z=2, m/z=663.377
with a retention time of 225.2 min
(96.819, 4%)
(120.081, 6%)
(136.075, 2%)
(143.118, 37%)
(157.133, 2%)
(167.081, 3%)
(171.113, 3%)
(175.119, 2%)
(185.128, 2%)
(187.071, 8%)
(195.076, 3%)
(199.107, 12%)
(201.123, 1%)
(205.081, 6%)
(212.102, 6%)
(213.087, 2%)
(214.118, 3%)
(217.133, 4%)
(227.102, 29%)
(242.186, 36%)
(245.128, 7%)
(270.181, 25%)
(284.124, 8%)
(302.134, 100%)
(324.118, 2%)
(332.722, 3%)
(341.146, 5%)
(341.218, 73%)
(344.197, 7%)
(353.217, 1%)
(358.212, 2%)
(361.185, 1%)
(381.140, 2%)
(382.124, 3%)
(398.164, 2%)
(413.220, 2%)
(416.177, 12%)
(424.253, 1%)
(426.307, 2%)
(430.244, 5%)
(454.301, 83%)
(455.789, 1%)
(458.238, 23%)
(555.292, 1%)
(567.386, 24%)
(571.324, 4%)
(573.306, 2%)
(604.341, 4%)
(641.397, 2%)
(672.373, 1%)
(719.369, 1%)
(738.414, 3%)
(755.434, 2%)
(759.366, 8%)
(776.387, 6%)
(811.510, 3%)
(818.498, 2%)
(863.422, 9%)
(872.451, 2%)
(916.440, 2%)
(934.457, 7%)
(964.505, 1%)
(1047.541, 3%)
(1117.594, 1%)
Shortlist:
1. [Carbamidomethyl]-IVALLPFVNPEG, 0.90
Modified residues: carbamidomethylation on the N-terminus | Molecular formula: C63H100N14O17 | Calculated monoisotopic mass: 1324.7391 Da | Share of listed intensity explained: 86% | Backbone bonds with an ion: 9 of 11 | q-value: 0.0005 | Neutral mass: 1324.739 Da
Assignments:
- y2 +EG, 205.081
- y3 +P, 302.134
- y4 +N, 416.177
- y7 +PFV, 759.366
- y8 +L, 872.451
- b1 +[Carbamidomethyl]-I, 171.113
- b2 +V, 270.181
- b3 +A, 341.218
- b4 +L, 454.301
- b5 +L, 567.386
- b7 +PF, 811.510
- y2-H2O, 187.071
- y3-H2O, 284.124
- y4-H2O, 398.164
- a1, 143.118
- a2, 242.186
- a4, 426.307
- int(AL-CO), 157.133
- int(AL), 185.128
- int(PE-CO), 199.107
- int(NP), 212.102
- int(VN), 214.118
- int(PF-CO), 217.133
- int(PE), 227.102
- int(PF), 245.128
- int(NPE), 341.146
- int(PFV), 344.197
- int(LPF), 358.212
- int(FVN), 361.185
- int(PFVN), 458.238
- int(PFVNP), 555.292
- imm(F), 120.081

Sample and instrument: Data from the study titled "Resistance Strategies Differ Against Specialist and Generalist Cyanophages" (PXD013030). Recorded for this sample: organism: Synechococcus; treatment: uninfected. The digesting enzyme was trypsin. Setup: Q Exactive, HCD.